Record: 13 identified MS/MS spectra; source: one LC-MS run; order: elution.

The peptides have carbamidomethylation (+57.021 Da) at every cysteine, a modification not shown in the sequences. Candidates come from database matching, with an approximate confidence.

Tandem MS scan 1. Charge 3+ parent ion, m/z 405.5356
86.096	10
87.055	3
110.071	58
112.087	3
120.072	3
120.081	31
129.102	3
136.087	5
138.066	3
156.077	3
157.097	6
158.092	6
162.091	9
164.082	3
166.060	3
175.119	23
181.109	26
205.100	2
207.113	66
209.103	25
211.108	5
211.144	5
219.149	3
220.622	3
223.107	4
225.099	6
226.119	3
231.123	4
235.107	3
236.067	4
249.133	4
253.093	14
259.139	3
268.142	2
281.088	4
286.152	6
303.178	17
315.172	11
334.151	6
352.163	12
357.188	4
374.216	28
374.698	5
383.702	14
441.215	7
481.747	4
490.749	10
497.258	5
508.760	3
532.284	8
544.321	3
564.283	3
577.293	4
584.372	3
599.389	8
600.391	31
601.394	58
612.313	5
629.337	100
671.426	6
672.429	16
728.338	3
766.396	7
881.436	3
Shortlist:
- SFVDHPQTQR	high
Bonds covered: 8 of 9; Observed mass: 1213.585 Da
Peak identities: 110.07 = immonium H; 112.09 = immonium R-17; 120.08 = immonium F; 158.09 = y1-17; 175.12 = y1; 207.11 = a2; 225.10 = DH-28 internal; 226.12 = PQ internal; 235.11 = b2; 253.09 = DH internal; 286.15 = y2-17; 303.18 = y2; 315.17 = y5(2+); 352.16 = VDH internal; 374.70 = y6-18(2+); 383.70 = y6(2+); 441.22 = y7(2+); 481.75 = y8-18(2+); 490.75 = y8(2+); 532.28 = y4; 564.28 = y9(2+); 612.31 = y5-17; 629.34 = y5; 766.40 = y6

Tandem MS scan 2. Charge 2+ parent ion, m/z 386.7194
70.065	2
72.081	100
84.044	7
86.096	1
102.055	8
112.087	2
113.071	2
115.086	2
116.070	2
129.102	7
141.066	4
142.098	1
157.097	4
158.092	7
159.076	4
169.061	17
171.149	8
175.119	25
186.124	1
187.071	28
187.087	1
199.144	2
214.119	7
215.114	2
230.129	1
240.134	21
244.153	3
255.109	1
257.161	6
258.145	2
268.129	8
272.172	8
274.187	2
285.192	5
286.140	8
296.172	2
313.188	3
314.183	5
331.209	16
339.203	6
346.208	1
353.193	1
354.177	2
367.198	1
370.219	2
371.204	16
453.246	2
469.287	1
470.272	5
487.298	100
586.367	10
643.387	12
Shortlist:
- EGVVGGVR	high
Bonds covered: 6 of 7; Observed mass: 771.424 Da
Peak identities: 72.08 = immonium V; 84.04 = immonium E-18; 102.06 = a1; 112.09 = immonium R-17; 129.10 = GV-28 internal; 157.10 = GV internal; 158.09 = y1-17; 159.08 = a2; 169.06 = b2-18; 171.15 = VV-28 internal; 175.12 = y1; 187.07 = b2; 199.14 = VV internal; 214.12 = VGG internal; 244.15 = y5(2+); 257.16 = y2-17; 258.15 = a3; 268.13 = b3-18; 274.19 = y2; 286.14 = b3; 313.19 = GVVG internal; 314.18 = y3-17; 331.21 = y3; 367.20 = b4-18; 370.22 = y4-18; 371.20 = y4-17; 470.27 = y5-17; 487.30 = y5; 586.37 = y6; 643.39 = y7

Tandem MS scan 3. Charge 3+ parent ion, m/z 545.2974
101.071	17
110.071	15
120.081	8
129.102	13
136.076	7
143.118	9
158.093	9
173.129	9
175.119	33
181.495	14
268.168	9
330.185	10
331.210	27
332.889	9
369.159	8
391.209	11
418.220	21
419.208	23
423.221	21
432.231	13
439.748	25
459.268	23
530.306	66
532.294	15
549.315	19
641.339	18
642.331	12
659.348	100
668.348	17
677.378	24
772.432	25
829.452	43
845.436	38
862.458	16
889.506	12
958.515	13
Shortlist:
- QGLHLQQGLEAQGVR	high
Bonds covered: 9 of 14; Observed mass: 1632.870 Da
Peak identities: 101.07 = a1; 110.07 = immonium H; 158.09 = a2; 175.12 = y1; 330.19 = b6-18(2+); 331.21 = y3; 418.22 = b4-18; 419.21 = b4-17; 423.22 = b8-17(2+); 459.27 = y4; 530.31 = y5; 532.29 = b5-17; 549.32 = b5; 641.34 = y6-18; 659.35 = y6; 677.38 = b6; 772.43 = y7; 829.45 = y8; 862.46 = b8; 958.52 = b9-17

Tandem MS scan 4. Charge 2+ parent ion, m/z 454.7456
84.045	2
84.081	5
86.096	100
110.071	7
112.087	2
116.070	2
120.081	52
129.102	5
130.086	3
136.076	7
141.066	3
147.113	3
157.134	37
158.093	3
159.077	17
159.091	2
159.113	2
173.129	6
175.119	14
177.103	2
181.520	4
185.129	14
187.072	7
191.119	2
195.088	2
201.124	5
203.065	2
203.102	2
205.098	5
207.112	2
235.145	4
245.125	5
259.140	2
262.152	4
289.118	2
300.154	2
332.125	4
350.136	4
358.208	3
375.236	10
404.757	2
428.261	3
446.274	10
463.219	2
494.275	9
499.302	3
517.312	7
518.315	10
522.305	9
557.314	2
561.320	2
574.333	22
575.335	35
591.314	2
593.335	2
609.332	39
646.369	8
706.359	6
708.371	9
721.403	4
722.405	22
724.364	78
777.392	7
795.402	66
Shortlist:
- LADSFLSR	high
Bonds covered: 7 of 7; Observed mass: 907.477 Da
Peak identities: 86.10 = immonium L/I; 112.09 = immonium R-17; 120.08 = immonium F; 157.13 = a2; 158.09 = y1-17; 159.08 = AD-28 internal; 173.13 = LS-28 internal; 175.12 = y1; 185.13 = b2; 187.07 = AD internal; 201.12 = LS internal; 203.07 = DS internal; 245.13 = y2-17; 262.15 = y2; 300.15 = b3; 332.13 = DSF-18 internal; 350.14 = DSF internal; 358.21 = y3-17; 375.24 = y3; 463.22 = DSFL internal; 522.31 = y4; 609.33 = y5; 706.36 = y6-18; 724.36 = y6; 777.39 = y7-18; 795.40 = y7

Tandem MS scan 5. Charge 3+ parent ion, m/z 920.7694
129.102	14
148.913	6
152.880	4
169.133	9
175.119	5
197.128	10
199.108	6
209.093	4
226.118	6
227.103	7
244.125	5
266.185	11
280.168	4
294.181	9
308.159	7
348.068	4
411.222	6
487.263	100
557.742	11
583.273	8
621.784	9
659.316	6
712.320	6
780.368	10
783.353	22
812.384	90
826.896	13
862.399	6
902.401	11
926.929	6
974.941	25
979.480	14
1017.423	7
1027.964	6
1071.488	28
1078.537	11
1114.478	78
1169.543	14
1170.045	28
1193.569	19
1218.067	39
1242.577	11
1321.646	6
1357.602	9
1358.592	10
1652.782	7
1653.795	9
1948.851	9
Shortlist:
- EPVPPVSSDEAPVVDKPDNEGDPQSR	high
Bonds covered: 15 of 25; Observed mass: 2759.286 Da
Peak identities: 169.13 = PV-28 internal; 175.12 = y1; 197.13 = PV internal; 199.11 = a2; 209.09 = b2-18; 226.12 = PQ internal; 227.10 = b2; 294.18 = PVP internal; 308.16 = b3-18; 411.22 = PVVD internal; 487.26 = y4; 557.74 = y10(2+); 583.27 = PPVSSD internal; 621.78 = y11(2+); 659.32 = y6; 812.38 = y23(3+); 826.90 = y15(2+); 902.40 = y8; 926.93 = y17(2+); 1017.42 = y9; 1027.96 = y19(2+); 1071.49 = y20(2+); 1114.48 = y10; 1169.54 = y22(2+); 1170.05 = y22(2+) iso1; 1218.07 = y23(2+); 1242.58 = y11; 1357.60 = y12; 1652.78 = y15; 1653.80 = y15 iso1

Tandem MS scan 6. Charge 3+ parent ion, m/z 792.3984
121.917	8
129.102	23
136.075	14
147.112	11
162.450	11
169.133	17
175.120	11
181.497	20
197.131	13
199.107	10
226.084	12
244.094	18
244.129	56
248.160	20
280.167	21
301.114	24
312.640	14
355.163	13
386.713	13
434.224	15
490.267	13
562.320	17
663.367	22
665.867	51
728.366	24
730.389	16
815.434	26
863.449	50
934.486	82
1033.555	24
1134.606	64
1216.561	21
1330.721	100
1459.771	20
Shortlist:
- SGVMQNEGIEPVTVAAETKGETK	high
Bonds covered: 13 of 22; Observed mass: 2374.173 Da
Peak identities: 129.10 = y1-18; 147.11 = y1; 169.13 = PV-28 internal; 197.13 = PV internal; 226.08 = NE-18 internal; 244.09 = NE internal; 244.13 = b3; 248.16 = y2; 301.11 = NEG internal; 434.22 = y4; 562.32 = y5; 663.37 = y6; 665.87 = y13(2+); 730.39 = y14(2+); 815.43 = y16(2+); 863.45 = y8; 934.49 = y9; 1033.56 = y10; 1134.61 = y11; 1330.72 = y13; 1459.77 = y14

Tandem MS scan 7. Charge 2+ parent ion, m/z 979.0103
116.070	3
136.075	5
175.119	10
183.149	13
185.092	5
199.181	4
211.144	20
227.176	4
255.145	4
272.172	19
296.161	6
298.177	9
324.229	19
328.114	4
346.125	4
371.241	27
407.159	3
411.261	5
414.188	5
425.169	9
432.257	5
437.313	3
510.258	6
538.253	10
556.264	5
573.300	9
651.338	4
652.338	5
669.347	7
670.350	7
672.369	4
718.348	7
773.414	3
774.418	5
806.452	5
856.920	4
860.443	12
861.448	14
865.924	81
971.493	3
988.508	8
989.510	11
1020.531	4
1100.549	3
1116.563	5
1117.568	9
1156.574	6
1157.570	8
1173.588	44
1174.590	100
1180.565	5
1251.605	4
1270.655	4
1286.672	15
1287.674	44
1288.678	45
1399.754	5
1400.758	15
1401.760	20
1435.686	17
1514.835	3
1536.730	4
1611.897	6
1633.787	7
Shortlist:
- LLPPTPSACSSVISDSVAR	high
Bonds covered: 9 of 18; Observed mass: 1956.006 Da
Peak identities: 175.12 = y1; 199.18 = a2; 227.18 = b2; 296.16 = PPT internal; 324.23 = b3; 432.26 = y4; 718.35 = y14(2+); 856.92 = y17-18(2+); 865.92 = y17(2+); 1020.53 = y10; 1180.57 = y11; 1251.61 = y12; 1435.69 = y14; 1536.73 = y15; 1633.79 = y16

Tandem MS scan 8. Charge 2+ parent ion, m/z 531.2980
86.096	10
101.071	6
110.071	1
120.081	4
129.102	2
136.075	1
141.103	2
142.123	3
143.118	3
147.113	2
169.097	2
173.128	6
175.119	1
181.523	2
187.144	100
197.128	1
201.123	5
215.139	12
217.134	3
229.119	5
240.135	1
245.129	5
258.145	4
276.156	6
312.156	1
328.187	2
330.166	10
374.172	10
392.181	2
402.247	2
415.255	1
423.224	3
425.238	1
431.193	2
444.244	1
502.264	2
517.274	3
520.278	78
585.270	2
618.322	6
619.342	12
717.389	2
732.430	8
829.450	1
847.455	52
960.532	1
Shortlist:
- TIDLVPFEK	high
Bonds covered: 8 of 8; Observed mass: 1060.581 Da
Peak identities: 86.10 = immonium L/I; 120.08 = immonium F; 129.10 = y1-18; 147.11 = y1; 187.14 = a2; 197.13 = b2-18; 201.12 = ID-28 internal; 215.14 = b2; 217.13 = PF-28 internal; 229.12 = ID internal; 245.13 = PF internal; 258.15 = y2-18; 276.16 = y2; 312.16 = b3-18; 328.19 = DLV internal; 330.17 = b3; 374.17 = PFE internal; 423.22 = y3; 425.24 = b4-18; 502.26 = y4-18; 520.28 = y4; 619.34 = y5; 732.43 = y6; 829.45 = y7-18; 847.46 = y7; 960.53 = y8

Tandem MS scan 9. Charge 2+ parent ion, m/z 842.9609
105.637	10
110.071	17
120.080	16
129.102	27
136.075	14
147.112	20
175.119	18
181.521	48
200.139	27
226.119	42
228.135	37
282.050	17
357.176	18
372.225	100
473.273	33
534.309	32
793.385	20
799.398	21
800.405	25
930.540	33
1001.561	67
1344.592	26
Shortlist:
- LGLGEDVASGSILTPQK	fairly high
Bonds covered: 5 of 16; Observed mass: 1683.907 Da
Peak identities: 129.10 = y1-18; 147.11 = y1; 228.14 = GLG internal; 357.18 = GLGE internal; 372.23 = y3; 473.27 = y4; 930.54 = y9; 1001.56 = y10

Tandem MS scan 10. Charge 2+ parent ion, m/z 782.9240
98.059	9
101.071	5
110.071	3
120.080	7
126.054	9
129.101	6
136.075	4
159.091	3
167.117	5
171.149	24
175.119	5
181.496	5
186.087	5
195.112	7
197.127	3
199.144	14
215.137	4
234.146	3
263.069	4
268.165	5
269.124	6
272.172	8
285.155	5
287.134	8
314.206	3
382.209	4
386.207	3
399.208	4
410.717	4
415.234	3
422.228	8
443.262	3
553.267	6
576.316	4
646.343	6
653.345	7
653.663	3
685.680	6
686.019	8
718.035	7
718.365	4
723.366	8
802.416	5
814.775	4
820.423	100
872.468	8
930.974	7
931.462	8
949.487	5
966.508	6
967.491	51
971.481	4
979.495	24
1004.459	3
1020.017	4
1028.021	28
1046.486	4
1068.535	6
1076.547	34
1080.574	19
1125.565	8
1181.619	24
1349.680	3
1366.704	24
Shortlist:
- VVGQTLFPGLMSTSK	high
Bonds covered: 9 of 14; Observed mass: 1563.833 Da
Peak identities: 101.07 = immonium Q; 120.08 = immonium F; 129.10 = y1-18; 171.15 = a2; 186.09 = GQ internal; 197.13 = TL-18 internal; 199.14 = b2; 215.14 = TL internal; 234.15 = y2; 268.17 = PGL internal; 269.12 = GQT-18 internal; 285.16 = VGQ internal; 287.13 = GQT internal; 399.21 = PGLM internal; 410.72 = y8(2+); 415.23 = LFPG internal; 422.23 = y4; 553.27 = y5; 646.34 = y12-18(2+); 723.37 = y7; 802.42 = y8-18; 820.42 = y8; 949.49 = y9-18; 967.49 = y9; 1080.57 = y10; 1181.62 = y11; 1349.68 = y13-17; 1366.70 = y13

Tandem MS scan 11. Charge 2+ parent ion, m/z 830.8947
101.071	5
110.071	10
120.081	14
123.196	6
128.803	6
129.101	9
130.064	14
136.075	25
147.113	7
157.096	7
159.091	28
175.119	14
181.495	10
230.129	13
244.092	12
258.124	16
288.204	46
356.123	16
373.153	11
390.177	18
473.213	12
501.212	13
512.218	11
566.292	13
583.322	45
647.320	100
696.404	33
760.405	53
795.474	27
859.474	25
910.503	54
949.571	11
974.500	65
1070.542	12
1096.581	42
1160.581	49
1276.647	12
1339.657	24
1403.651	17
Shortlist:
- WADQWDVLPM(ox)DLR	high
Bonds covered: 9 of 12; Observed mass: 1659.775 Da
Peak identities: 101.07 = immonium Q; 159.09 = immonium W; 175.12 = y1; 230.13 = a2; 244.09 = DQ internal; 258.12 = b2; 288.20 = y2; 373.15 = b3; 473.21 = a4; 501.21 = b4; 583.32 = y5-64; 647.32 = y5; 696.40 = y6-64; 760.41 = y6; 795.47 = y7-64; 859.47 = y7; 910.50 = y8-64; 974.50 = y8; 1096.58 = y9-64; 1160.58 = y9

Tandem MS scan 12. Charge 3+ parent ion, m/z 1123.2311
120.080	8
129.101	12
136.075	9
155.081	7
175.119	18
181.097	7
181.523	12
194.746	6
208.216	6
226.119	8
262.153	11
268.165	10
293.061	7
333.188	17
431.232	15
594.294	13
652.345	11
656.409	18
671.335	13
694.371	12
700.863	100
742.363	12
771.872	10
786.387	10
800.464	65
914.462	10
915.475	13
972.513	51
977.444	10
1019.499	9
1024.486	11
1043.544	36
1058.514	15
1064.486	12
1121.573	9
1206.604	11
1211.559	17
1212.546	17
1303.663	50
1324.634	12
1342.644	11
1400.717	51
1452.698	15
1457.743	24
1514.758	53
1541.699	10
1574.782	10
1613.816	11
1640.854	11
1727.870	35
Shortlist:
- EPSVGSPGHFSFLQAVGGVGGPPYAGDGSPLLASR	fairly high
Bonds covered: 15 of 34; Observed mass: 3366.671 Da
Peak identities: 120.08 = immonium F; 136.08 = immonium Y; 155.08 = PG internal; 175.12 = y1; 262.15 = y2; 333.19 = y3; 656.41 = y6; 700.86 = y14(2+); 800.46 = y8; 972.51 = y10; 977.44 = b10-18; 1024.49 = b22-17(2+); 1043.54 = y11; 1064.49 = b11-18; 1206.60 = y12; 1211.56 = b12-18; 1303.66 = y13; 1324.63 = b13-18; 1342.64 = b13; 1400.72 = y14; 1452.70 = b14-18; 1457.74 = y15; 1514.76 = y16; 1613.82 = y17; 1727.87 = y19

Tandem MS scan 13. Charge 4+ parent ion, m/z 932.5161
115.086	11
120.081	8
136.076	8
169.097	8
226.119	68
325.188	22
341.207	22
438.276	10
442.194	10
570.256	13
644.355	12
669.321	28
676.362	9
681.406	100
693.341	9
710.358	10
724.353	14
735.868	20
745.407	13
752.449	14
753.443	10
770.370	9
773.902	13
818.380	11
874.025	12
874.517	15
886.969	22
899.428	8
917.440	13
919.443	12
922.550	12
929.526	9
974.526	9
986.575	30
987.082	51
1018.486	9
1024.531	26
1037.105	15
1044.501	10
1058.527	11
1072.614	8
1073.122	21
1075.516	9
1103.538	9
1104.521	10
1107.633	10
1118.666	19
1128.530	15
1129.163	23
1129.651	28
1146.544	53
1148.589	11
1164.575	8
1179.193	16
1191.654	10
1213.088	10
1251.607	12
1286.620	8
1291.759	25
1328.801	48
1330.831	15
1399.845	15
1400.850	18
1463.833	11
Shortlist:
- DPQTQVTFTGAPQVLATPQPLHAPLPVGLAPAAAPVR	high
Bonds covered: 20 of 36; Observed mass: 3726.035 Da
Peak identities: 120.08 = immonium F; 169.10 = AP internal; 226.12 = PQ internal; 325.19 = PQV internal; 341.21 = y7(2+); 442.19 = b4; 570.26 = b5; 644.36 = PQPLHA internal; 669.32 = b6; 681.41 = y7; 752.45 = y8; 770.37 = b7; 874.03 = y18(2+); 899.43 = b8-18; 917.44 = b8; 922.55 = y10; 986.58 = y20(2+); 987.08 = y20(2+) iso1; 1018.49 = b9; 1037.11 = y21(2+); 1072.61 = y22(2+); 1075.52 = b10; 1118.67 = y12; 1128.53 = b11-18; 1129.16 = y23(2+); 1129.65 = y34(3+); 1146.54 = b11; 1328.80 = y14; 1399.85 = y15; 1400.85 = y15 iso1

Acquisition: organism=Toxoplasma gondii ME49. Recorded for this sample: strain: ME49; extract: in-gel tryptic digest. The protein sample was treated with trypsin for digestion. Data were collected on Orbitrap Eclipse.